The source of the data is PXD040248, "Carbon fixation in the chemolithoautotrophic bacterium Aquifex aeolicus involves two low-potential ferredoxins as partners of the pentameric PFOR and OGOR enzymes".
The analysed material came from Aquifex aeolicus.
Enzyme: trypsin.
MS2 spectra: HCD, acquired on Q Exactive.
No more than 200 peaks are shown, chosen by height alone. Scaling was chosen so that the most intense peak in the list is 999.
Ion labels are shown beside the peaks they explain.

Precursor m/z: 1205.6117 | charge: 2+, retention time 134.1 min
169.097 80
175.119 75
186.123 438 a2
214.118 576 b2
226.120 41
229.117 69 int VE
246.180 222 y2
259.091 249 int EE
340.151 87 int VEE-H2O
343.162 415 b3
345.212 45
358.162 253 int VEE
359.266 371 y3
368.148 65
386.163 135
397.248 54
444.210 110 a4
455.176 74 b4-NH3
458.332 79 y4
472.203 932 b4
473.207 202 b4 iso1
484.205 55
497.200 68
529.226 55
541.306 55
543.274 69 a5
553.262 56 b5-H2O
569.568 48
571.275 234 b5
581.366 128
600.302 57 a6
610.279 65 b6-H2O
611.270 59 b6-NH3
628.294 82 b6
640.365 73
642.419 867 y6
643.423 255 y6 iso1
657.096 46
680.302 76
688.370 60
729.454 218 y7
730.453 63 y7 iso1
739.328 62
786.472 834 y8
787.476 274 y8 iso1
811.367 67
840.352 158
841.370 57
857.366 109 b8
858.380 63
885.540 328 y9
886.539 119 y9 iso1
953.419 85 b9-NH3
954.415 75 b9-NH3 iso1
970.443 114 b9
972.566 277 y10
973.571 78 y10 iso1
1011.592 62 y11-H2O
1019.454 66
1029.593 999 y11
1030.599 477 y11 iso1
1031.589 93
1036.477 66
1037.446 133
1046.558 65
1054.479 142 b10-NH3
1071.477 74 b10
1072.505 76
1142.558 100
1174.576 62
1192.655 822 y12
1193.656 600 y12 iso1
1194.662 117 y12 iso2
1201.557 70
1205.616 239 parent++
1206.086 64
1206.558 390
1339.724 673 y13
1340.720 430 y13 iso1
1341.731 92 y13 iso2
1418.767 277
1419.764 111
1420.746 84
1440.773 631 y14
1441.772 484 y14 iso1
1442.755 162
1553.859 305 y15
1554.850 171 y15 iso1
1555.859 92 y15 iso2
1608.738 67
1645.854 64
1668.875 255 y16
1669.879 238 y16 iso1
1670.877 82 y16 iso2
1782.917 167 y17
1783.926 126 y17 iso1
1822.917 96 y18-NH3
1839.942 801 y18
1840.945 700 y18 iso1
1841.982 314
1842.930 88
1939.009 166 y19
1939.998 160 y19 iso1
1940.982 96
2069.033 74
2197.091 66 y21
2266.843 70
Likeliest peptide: NVEEVGNDLTFYGSVGSPSVLVK
P(correct): 99%
Alternative assignments: nothing close
Modifications: none
Formula: C107H168N26O37
Mass error: +1.0 ppm
Cleavages seen: 19 of 22
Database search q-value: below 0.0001
Residues the ladder does not order: N1-V2, P18-S19, V22-K23